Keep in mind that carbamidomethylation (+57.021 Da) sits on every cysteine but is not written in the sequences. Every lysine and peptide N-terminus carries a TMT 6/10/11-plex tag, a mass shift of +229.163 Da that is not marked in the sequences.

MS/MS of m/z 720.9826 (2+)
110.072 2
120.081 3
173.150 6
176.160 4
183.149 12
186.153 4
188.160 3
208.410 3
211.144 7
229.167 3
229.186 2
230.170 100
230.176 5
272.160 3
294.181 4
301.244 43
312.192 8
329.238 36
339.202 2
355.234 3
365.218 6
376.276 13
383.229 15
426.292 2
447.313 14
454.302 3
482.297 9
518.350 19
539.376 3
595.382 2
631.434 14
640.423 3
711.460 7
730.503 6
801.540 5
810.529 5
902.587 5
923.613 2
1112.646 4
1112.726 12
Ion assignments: 376.276: y1, 447.313: y2, 518.350: y3, 631.434: y4, 730.503: y5, 801.540: y6, 902.587: y7, 1112.726: y9, 329.238: b1, 426.292: b2, 539.376: b3, 640.423: b4, 711.460: b5, 810.529: b6, 923.613: b7, 301.244: a1, 183.149: int. PI-28, 211.144: int. PI, 272.160: int. TAV, 294.181: int. PIT-18, 312.192: int. PIT, 355.234: int. AVIA, 383.229: int. PITA, 482.297: int. PITAV, 595.382: int. PITAVI, 230.170: whole tag
Candidates:
- VPITAVIAAK - 99%
Elemental formula: C62[13C]8H123N13[15N]2O16
Calculated monoisotopic mass: 1439.9481 Da
Precursor mass error: +1.7 ppm
Bonds covered: 9 of 9
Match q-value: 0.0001
Protein's organism: Homo sapiens

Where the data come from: Organism(s): Homo sapiens. Sample conditions: run type: fraction series; material: cells; fraction: 8. Peptides were produced with trypsin as the protease. MS instrument: Q Exactive HF | fragmentation: HCD.